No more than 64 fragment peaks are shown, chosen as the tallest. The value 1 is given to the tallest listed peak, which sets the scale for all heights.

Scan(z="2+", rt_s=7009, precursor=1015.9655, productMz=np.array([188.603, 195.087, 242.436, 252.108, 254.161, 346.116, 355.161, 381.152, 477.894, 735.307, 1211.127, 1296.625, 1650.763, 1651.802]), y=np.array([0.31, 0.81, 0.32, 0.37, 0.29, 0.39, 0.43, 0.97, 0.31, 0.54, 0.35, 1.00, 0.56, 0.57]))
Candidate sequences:
1. GHGEPQEPGDDFFNMLIK 0.60
Peak assignments: 195.087 b2+, 252.108 b3+, 355.161 int(EPQ), 381.152 b4+, 735.307 b7+, 1296.625 y11+, 1650.763 y14+

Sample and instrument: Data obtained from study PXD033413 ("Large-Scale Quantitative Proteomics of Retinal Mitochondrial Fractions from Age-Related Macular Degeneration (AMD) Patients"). Material from Homo sapiens was analysed. The enzyme used for digestion was trypsin. Spectra from Orbitrap Fusion Lumos.